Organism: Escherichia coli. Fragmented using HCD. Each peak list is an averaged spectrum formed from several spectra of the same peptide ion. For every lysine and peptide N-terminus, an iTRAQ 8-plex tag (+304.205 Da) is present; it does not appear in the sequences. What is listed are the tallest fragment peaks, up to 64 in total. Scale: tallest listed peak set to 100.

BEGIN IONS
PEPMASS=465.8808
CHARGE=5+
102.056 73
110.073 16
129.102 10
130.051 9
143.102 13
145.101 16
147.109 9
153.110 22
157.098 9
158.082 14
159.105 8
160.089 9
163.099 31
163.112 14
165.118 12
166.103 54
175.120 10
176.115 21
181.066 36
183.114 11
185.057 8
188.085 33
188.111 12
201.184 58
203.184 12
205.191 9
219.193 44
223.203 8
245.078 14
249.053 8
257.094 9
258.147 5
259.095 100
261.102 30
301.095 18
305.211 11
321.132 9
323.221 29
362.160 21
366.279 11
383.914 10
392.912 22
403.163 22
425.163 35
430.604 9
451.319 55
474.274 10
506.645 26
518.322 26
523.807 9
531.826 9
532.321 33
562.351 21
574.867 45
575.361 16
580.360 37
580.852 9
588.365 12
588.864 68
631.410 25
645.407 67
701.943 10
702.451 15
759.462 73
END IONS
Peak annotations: immonium E (102.056) | cleaved tag (305.211) | b7 3+ (392.912) | b8 3+ (430.604) | y1 (451.319) | b5-NH3 2+ (474.274) | b10 3+ (506.645) | b6-NH3 2+ (523.807) | b6 2+ (532.321) | y2-H2O (562.351) | y2 (580.360) | b7 2+ (588.864) | b8 2+ (645.407) | b9 2+ (701.943) | b9 2+ iso1 (702.451) | b10 2+ (759.462)
Sequence: RRPYSVILLDEVEK (confidence 0.99)
PTMs: only the fixed ones | Backbone bonds with an ion: 7 of 13 | Source protein: Chaperone protein ClpB (clpB, P63284) | Residues: 668-681 | Organism: Escherichia coli | Order not fixed by the main ion series: R1-V6, E11-V12